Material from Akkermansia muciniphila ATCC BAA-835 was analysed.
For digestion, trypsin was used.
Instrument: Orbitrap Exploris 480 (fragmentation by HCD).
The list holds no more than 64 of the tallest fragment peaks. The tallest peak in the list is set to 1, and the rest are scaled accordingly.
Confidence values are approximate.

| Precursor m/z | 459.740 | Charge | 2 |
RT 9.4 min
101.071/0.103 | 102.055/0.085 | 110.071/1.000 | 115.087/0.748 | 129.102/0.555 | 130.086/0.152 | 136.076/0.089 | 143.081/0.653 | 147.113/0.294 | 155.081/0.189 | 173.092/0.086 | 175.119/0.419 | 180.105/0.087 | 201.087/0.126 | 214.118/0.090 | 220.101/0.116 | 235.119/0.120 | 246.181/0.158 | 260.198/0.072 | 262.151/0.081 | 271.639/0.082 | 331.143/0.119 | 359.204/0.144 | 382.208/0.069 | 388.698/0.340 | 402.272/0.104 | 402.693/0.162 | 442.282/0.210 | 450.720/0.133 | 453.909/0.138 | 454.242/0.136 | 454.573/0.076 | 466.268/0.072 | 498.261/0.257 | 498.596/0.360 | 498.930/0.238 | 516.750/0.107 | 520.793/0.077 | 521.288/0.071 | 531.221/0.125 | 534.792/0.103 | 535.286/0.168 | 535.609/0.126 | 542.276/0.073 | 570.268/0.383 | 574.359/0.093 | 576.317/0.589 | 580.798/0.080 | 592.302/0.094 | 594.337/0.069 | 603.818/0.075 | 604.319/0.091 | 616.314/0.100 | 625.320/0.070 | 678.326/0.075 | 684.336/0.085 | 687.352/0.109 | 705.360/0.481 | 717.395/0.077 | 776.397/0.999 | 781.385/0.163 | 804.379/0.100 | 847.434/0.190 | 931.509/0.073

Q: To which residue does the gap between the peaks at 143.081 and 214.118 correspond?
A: The separation is 71.037, consistent with alanine (A) at residue mass 71.037.

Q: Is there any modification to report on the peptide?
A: Affirmative: propionamide on C5.

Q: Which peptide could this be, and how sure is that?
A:
* AAAEC(+71.04)GVVK (prob. 0.90)

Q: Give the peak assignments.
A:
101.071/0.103 n/a | 102.055/0.085 immonium E | 110.071/1.000 n/a | 115.087/0.748 a2 | 129.102/0.555 y1-H2O | 130.086/0.152 y1-NH3 | 136.076/0.089 n/a | 143.081/0.653 b2 | 147.113/0.294 y1 | 155.081/0.189 n/a | 173.092/0.086 n/a | 175.119/0.419 n/a | 180.105/0.087 n/a | 201.087/0.126 n/a | 214.118/0.090 b3 | 220.101/0.116 n/a | 235.119/0.120 n/a | 246.181/0.158 y2 | 260.198/0.072 n/a | 262.151/0.081 n/a | 271.639/0.082 n/a | 331.143/0.119 int C(+71.04)GV | 359.204/0.144 n/a | 382.208/0.069 n/a | 388.698/0.340 y7 2+ | 402.272/0.104 y4 | 402.693/0.162 n/a | 442.282/0.210 n/a | 450.720/0.133 n/a | 453.909/0.138 n/a | 454.242/0.136 n/a | 454.573/0.076 n/a | 466.268/0.072 n/a | 498.261/0.257 n/a | 498.596/0.360 n/a | 498.930/0.238 n/a | 516.750/0.107 n/a | 520.793/0.077 n/a | 521.288/0.071 n/a | 531.221/0.125 n/a | 534.792/0.103 n/a | 535.286/0.168 n/a | 535.609/0.126 n/a | 542.276/0.073 n/a | 570.268/0.383 n/a | 574.359/0.093 n/a | 576.317/0.589 y5 | 580.798/0.080 n/a | 592.302/0.094 n/a | 594.337/0.069 n/a | 603.818/0.075 n/a | 604.319/0.091 n/a | 616.314/0.100 n/a | 625.320/0.070 n/a | 678.326/0.075 n/a | 684.336/0.085 n/a | 687.352/0.109 y6-H2O | 705.360/0.481 y6 | 717.395/0.077 n/a | 776.397/0.999 y7 | 781.385/0.163 n/a | 804.379/0.100 n/a | 847.434/0.190 y8 | 931.509/0.073 n/a